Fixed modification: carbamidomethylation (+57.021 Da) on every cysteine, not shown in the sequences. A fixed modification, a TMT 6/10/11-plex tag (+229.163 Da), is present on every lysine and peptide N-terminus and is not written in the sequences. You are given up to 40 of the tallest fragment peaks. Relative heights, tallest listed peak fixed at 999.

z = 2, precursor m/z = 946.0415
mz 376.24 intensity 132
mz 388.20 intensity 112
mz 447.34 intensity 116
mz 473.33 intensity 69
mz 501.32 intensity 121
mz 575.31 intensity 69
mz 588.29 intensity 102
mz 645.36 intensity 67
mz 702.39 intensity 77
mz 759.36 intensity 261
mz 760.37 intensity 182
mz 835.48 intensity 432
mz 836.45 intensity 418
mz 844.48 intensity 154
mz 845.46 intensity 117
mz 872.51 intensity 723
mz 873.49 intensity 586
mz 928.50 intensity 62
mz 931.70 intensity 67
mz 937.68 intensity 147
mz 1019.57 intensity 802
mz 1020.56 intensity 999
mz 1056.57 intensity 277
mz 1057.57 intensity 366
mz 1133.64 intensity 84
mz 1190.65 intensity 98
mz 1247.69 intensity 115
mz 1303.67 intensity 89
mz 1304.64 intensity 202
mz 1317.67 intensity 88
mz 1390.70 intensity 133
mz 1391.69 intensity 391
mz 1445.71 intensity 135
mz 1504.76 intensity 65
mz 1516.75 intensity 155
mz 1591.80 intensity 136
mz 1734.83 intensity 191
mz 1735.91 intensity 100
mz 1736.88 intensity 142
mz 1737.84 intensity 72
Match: ASISGGGLP(+15.99)APYQAK (75%); something else (25%)
Precursor neutral mass: 1890.068 Da
What each peak is: 376.24 (y1); 388.20 (b2); 447.34 (y2); 473.33 (a3); 501.32 (b3); 575.31 (y3); 588.29 (b4); 645.36 (b5); 702.39 (b6); 759.36 (b7); 835.48 (y5); 844.48 (a8); 872.51 (b8); 1019.57 (y7); 1056.57 (b10); 1303.67 (y11); 1390.70 (y12)

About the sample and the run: The specimen is from Homo sapiens. Protease used: trypsin. MS instrument: Orbitrap Fusion | fragmentation: CID. Expect fragment mass errors of up to 0.5 m/z.